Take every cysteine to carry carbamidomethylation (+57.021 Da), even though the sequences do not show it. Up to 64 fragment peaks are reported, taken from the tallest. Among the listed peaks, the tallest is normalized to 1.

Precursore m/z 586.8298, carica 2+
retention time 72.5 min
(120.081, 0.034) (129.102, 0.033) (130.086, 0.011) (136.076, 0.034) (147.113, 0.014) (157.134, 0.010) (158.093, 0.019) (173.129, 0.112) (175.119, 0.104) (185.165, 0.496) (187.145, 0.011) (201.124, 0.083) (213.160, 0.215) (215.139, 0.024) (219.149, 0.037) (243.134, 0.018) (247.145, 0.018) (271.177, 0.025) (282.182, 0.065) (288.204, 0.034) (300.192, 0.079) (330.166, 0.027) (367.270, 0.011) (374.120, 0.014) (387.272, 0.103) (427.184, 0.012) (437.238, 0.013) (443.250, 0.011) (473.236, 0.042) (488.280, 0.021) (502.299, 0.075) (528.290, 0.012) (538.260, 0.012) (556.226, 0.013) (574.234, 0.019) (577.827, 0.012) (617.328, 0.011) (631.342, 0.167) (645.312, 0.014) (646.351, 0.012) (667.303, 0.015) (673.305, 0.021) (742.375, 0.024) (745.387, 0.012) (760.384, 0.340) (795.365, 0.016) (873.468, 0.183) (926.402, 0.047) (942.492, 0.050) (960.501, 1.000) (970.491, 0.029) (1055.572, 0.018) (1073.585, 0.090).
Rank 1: VLSLEEDVLR, 99%
Modifications: none
Calculated monoisotopic mass: 1171.6449 Da
Mass error: +0.2 ppm
Matched intensity: 87%
Protein: Stabilin-2 (STAB2, Q8WWQ8)
Location: 1191-1200
Organism: Homo sapiens
Neutral mass: 1171.645 Da
Assigned peaks: y_1 (175.12), y_2 (288.20), y_3 (387.27), y_4 (502.30), y_5 (631.34), y_6 (760.38), y_7 (873.47), y_7^2 (437.24), y_8 (960.50), y_9 (1073.59), b_2 (213.16), b_3 (300.19), y_1-NH3 (158.09), y_2-NH3 (271.18), y_6-H2O (742.38), y_8-H2O (942.49), y_9-H2O (1055.57), y_9-H2O^2 (528.29), b_3-H2O (282.18), a_2 (185.17), precursor-H2O^2 (577.83), internal LS-CO (173.13), internal LS (201.12), internal LE-CO (215.14), internal LE (243.13), internal SLE (330.17), internal EED (374.12), internal LSLE (443.25)

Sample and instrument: Biological source: Homo sapiens. Cleavage enzyme: trypsin. The fragmentation method was HCD.